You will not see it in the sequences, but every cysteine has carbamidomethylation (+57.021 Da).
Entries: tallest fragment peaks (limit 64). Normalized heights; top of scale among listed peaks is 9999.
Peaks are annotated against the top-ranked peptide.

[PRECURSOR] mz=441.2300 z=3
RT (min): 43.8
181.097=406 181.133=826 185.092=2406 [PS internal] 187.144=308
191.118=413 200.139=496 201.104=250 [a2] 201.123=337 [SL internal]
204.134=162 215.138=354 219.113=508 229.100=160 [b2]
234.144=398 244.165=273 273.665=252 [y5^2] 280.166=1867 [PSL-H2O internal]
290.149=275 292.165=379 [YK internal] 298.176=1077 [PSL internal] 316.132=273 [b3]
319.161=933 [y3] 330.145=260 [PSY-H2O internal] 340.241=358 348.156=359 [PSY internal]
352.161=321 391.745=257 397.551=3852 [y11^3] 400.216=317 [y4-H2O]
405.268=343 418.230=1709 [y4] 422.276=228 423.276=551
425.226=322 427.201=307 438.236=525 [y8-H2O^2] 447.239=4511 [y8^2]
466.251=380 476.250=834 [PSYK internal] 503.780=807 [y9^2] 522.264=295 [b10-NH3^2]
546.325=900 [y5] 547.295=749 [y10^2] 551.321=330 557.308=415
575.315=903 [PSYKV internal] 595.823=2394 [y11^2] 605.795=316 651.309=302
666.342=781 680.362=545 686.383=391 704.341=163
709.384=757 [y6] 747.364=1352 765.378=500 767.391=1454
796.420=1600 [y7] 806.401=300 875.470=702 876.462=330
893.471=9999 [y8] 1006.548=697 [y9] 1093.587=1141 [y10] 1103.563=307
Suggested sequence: MPSLPSYKVGDK, 0.99
Mods: none
Formula: C59H96N14O18S
Monoisotopic mass: 1320.6748 Da
Precursor mass error: -5.0 ppm
Matched intensity: 72%
Protein: Transketolase (TKT, P29401)
Position in protein: 303-314
Organism: Homo sapiens

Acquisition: Source organism: Homo sapiens. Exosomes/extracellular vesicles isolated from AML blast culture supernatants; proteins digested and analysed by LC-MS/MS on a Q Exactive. Sample conditions: material: exosomes (extracellular vesicles) from AML blasts; clinical group: acute myeloid leukemia; method: LC-MS/MS, Q Exactive. The proteins had been digested by trypsin. Peptides were fragmented with HCD.